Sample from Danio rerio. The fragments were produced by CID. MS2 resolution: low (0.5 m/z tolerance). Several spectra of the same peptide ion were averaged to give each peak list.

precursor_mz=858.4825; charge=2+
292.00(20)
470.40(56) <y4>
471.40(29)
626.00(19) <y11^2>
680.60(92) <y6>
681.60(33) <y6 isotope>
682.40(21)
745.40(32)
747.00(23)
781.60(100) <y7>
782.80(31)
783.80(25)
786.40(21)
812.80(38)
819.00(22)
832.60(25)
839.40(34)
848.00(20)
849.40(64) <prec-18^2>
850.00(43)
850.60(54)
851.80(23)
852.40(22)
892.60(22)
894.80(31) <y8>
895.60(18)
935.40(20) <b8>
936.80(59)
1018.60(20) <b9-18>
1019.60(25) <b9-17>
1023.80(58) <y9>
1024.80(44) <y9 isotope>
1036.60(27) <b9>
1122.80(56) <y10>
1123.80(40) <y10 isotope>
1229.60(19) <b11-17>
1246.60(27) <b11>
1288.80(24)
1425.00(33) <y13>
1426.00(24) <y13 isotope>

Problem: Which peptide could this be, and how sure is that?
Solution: YQSSQVELTPLPLLK
Match confidence: very strong, 99%

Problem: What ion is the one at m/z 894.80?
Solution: What appears at m/z 894.80 is y8, namely the last 8 residues (LTPLPLLK), charge 1+.

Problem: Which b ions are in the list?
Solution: b8, b9 and b11.